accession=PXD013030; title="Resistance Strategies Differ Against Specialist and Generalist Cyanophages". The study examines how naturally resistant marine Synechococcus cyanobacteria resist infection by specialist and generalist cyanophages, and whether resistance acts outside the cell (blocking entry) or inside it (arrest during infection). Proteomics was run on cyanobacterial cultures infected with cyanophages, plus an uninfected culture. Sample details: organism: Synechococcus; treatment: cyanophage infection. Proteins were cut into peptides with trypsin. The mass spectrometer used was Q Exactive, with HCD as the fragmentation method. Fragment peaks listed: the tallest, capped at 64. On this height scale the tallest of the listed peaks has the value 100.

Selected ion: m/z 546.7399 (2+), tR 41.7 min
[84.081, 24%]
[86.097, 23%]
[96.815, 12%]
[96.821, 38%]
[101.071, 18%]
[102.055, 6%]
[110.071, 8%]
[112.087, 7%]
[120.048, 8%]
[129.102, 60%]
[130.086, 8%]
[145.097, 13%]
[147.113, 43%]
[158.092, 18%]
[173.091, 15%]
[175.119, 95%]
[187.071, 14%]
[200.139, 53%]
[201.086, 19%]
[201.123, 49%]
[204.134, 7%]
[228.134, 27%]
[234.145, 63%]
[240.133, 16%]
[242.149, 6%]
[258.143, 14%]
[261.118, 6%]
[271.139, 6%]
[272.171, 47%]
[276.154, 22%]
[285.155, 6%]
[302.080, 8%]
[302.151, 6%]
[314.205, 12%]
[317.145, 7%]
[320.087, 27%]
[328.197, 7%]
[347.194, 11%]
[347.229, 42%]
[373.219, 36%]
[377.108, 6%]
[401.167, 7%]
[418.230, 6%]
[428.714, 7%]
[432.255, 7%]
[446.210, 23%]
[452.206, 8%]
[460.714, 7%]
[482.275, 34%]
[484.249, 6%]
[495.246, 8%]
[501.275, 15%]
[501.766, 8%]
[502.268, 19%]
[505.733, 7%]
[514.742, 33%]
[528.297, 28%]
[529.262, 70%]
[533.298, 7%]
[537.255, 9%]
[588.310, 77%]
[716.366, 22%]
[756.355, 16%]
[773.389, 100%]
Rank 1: DGM[Oxidation]GQSQTPR (0.99)
Formula: C41H69N15O18S | Theoretical neutral mass: 1091.4666 Da | Error: -1.2 ppm | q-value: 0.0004 | Measured neutral mass: 1091.465 Da | Order not shown by the fragments: D1-G2
Interpreted peaks: 175.119 [y1]; 272.171 [y2]; 373.219 [y3]; 501.275 [y4]; 588.310 [y5]; 716.366 [y6]; 773.389 [y7]; 460.714 [y8++]; 320.087 [b3]; 377.108 [b4]; 158.092 [y1-NH3]; 484.249 [y4-NH3]; 756.355 [y7-NH3]; 428.714 [y8-CH4SO++]; 452.206 [y8-NH3++]; 302.080 [b3-H2O]; 514.742 [prec-CH4SO++]; 317.145 [int SQT]; 101.071 [imm Q]; 112.087 [imm R-NH3]